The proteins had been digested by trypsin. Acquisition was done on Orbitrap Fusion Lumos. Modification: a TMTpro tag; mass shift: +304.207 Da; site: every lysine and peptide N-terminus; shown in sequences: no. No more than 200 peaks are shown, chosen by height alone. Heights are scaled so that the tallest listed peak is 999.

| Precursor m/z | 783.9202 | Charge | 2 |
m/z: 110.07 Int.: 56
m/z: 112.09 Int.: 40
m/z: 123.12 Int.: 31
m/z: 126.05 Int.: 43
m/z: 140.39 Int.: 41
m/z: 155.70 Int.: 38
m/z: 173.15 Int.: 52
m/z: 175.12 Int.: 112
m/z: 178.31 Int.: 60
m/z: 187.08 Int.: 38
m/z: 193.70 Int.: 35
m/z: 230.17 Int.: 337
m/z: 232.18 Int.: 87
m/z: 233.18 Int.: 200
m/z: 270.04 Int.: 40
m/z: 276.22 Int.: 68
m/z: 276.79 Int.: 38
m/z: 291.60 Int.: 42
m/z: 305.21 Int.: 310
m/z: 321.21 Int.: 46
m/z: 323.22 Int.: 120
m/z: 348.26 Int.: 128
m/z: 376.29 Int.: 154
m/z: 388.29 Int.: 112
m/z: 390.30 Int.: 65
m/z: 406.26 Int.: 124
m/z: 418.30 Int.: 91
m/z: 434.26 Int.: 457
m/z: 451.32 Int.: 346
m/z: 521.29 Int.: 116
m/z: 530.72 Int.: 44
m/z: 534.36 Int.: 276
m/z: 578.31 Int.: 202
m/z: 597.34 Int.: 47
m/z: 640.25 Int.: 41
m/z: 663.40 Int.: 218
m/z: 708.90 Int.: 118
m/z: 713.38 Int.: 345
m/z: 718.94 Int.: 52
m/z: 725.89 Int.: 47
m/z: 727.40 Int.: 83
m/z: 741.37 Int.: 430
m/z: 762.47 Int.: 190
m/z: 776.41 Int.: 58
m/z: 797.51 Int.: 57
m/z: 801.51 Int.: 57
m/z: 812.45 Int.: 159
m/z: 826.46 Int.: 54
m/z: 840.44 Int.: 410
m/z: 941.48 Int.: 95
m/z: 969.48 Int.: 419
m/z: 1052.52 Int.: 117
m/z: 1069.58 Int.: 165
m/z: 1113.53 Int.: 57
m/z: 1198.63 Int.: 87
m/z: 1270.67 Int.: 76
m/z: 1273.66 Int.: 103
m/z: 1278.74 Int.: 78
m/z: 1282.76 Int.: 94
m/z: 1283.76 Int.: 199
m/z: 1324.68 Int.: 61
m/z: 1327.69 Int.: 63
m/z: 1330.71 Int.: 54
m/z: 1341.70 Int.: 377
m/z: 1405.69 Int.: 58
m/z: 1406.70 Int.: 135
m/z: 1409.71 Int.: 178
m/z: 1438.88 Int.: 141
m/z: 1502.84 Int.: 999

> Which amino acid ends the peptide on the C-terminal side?
Lysine, written K.

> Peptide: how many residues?
It has 8 residues.

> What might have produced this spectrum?
ESGYVEM[+15.9949]K
Est. probability: 0.99
Also possible: none close

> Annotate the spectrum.
434.26 -> b1; 741.37 -> b4; 969.48 -> b6; 840.44 -> b5; 451.32 -> y1; 713.38 -> a4; 305.21 -> whole tag; 534.36 -> y2-CH4SO; 663.40 -> y3-CH4SO; 578.31 -> b3; 762.47 -> y4-CH4SO; 1069.58 -> y7-CH4SO; 812.45 -> a5; 406.26 -> a1; 1052.52 -> b7-CH4SO; 521.29 -> b2; 941.48 -> a6; 727.40 -> y3; 826.46 -> y4

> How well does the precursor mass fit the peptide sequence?
m/z (calc) = 783.9201; error = +0.1 ppm.

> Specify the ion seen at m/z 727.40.
For m/z 727.40, the assignment is y3: the last 3 residues (EMK), charge 1+.

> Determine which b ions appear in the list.
b1, b2, b3, b4, b5 and b6.

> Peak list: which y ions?
y1, y3 and y4.